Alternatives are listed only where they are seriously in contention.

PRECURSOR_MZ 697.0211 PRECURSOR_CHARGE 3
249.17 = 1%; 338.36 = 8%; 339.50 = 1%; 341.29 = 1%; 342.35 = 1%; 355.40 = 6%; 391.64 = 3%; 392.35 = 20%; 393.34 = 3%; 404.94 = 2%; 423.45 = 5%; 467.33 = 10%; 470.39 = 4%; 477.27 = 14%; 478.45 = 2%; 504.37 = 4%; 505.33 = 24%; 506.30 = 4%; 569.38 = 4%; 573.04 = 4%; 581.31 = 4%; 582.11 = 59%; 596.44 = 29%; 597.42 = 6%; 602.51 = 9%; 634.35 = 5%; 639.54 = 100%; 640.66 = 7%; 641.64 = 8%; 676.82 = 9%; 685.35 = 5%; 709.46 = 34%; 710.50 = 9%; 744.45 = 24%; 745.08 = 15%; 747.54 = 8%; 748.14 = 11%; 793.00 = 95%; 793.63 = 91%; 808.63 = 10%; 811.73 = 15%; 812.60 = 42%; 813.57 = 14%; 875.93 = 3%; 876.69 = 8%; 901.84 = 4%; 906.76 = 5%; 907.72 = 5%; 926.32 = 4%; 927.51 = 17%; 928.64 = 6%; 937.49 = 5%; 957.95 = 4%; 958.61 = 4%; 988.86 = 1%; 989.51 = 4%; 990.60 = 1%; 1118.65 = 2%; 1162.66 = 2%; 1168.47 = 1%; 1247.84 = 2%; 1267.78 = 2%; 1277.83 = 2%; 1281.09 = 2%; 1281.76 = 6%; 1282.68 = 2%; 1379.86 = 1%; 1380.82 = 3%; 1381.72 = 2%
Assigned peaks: [(639.54, "y10 2+"), (793.00, "y13 2+"), (582.11, "y9 2+"), (812.60, "b7"), (709.46, "y5"), (596.44, "y4"), (744.45, "y12 2+"), (505.33, "b4"), (392.35, "b3"), (927.51, "b8"), (813.57, "b7 iso1"), (467.33, "y3"), (808.63, "y6"), (602.51, "b5"), (710.50, "y5 iso1"), (747.54, "b13 2+"), (338.36, "y2"), (876.69, "b15 2+"), (641.64, "b11 2+"), (355.40, "y5 2+"), (928.64, "b8 iso1"), (1281.76, "b11"), (597.42, "y4 iso1"), (937.49, "y7"), (573.04, "y9-H2O 2+"), (506.30, "b4 iso1"), (393.34, "b3 iso1"), (1380.82, "b12"), (1381.72, "b12 iso1"), (404.94, "y6 2+"), (1282.68, "b11 iso1"), (1277.83, "y10"), (1162.66, "y9")]
Peptide candidates:
1. LYDLPPLDPQEVIEEYR	near certain, 99%
Modified residues: none
Formula: C96H145N21O31
Calculated mass: 2088.0415 Da
Precursor error: -0.0 ppm
Matched intensity: 70%
Cleavages seen: 11 of 16
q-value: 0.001
Order not fixed by the main ion series: L1-D3, P6-L7, P9-Q10, Y16-R17

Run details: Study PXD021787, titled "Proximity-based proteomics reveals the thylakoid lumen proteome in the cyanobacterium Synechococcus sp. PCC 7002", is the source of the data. The study's record names Synechococcus sp. and Picosynechococcus sp. PCC 7002. Sample conditions: strain: PCC 7002; material: cells; medium: A+ medium, 37 °C, continuous light; treatment: biotin-phenol 2.5 mM 30 min then H2O2 10 mM 1 min (APEX2 labelling); extract: streptavidin enrichment of biotinylated proteins, on-bead trypsin digest. The peptides result from digestion with trypsin. Measured on Q Exactive HF-X. Low-resolution MS/MS; allow 0.5 m/z on fragment masses.